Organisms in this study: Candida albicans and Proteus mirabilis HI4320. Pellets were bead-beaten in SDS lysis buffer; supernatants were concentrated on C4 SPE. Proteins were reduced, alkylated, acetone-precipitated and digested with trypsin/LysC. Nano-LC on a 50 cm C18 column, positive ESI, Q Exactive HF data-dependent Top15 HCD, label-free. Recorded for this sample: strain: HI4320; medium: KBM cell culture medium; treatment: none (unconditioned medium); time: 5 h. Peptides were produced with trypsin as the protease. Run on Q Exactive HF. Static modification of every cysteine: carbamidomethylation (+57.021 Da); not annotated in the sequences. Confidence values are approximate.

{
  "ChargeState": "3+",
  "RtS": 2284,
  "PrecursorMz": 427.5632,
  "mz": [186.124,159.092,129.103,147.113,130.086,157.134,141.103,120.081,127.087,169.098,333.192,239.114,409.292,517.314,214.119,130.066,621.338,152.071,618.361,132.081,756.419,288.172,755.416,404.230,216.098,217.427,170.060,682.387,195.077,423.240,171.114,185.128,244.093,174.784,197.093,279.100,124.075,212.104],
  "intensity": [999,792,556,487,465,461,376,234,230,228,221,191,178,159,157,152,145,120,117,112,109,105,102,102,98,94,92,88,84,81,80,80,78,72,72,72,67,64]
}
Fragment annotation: 129.103 y(1)-H2O | 130.086 y(1)-NH3 | 147.113 y(1) | 157.134 LA-CO internal | 159.092 Imm-W | 185.128 LA internal | 186.124 a(2) | 197.093 b(2)-NH3 | 212.104 NP internal | 214.119 b(2) | 239.114 TH internal | 333.192 y(2) | 404.230 y(3) | 517.314 y(4) | 618.361 y(5) | 621.338 PTHTLA internal | 755.416 y(6)
Proposed sequence: NVNPTHTLAWK
Match probability: 0.99
Formula: C58H89N17O16 | Calculated mass: 1279.6673 Da | Precursor mass error: +0.4 ppm | Intensity explained: 65% | Bond coverage: 7 of 10 | Protein's organism: Proteus mirabilis | Residues whose order the peaks leave open: N1-V2, N3-T5